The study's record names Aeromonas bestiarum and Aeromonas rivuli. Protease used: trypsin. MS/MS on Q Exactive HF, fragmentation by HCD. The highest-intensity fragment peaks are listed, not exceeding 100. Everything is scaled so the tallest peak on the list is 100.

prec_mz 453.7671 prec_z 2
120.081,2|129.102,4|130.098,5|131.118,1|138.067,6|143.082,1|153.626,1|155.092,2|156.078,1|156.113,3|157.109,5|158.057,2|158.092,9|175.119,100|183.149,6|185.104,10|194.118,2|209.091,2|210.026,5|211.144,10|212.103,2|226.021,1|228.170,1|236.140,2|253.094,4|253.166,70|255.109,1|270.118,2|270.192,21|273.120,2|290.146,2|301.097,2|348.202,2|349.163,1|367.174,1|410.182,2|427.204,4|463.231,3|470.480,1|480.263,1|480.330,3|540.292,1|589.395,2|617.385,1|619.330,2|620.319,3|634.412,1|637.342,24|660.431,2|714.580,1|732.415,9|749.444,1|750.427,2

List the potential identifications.
IRPLHDR
Reliability: 98%
Next best: none found

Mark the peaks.
157.109: y1-18
158.092: y1-17
175.119: y1
183.149: internal PL-28
211.144: internal PL
253.094: internal HD
253.166: b2-17
270.192: b2
273.120: y2-17
290.146: y2
348.202: internal PLH
410.182: y3-17
427.204: y3
463.231: internal PLHD
480.330: b4
540.292: y4
589.395: a5
617.385: b5
619.330: y5-18
620.319: y5-17
637.342: y5
732.415: b6

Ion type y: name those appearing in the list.
y1, y2, y3, y4 and y5.

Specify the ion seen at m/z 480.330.
Peak m/z 480.330 -> b4: the first 4 residues (IRPL), charge 1+.

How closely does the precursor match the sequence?
Since the calculated m/z is 453.7670, the error works out to +0.1 ppm.

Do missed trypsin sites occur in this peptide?
None were missed.